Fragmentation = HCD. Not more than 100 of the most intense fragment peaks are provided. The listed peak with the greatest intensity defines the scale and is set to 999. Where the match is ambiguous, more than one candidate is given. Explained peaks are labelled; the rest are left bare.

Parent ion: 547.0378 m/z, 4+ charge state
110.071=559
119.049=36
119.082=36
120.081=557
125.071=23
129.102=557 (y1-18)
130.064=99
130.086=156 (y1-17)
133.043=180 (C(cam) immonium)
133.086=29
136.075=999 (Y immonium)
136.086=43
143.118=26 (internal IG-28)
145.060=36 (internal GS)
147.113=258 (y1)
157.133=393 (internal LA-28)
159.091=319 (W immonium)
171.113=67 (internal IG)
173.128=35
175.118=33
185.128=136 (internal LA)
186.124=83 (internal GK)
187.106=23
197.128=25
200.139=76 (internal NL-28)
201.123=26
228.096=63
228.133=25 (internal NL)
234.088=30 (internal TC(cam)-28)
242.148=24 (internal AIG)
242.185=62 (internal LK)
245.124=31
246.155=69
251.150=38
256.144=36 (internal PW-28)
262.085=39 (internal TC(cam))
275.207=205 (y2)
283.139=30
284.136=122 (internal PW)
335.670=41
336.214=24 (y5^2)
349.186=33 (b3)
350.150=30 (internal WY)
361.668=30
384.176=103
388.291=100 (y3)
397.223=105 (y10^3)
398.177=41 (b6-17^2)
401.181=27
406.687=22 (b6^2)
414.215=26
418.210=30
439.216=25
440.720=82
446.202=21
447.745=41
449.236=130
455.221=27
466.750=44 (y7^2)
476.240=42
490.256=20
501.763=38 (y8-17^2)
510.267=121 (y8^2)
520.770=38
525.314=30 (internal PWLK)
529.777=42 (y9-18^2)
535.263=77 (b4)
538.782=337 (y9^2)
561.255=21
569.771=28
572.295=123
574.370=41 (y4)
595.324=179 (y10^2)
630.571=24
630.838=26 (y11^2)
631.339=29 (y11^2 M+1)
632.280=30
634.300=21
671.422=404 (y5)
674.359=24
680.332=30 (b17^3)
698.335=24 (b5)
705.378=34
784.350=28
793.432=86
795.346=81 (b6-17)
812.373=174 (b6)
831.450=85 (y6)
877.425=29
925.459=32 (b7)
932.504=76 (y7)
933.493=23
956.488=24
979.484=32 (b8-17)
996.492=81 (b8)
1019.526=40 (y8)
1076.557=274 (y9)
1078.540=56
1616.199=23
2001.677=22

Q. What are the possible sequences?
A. YGKWYNLAIGSTC(cam)PWLKK
ID confidence: 0.99
Alternatives: none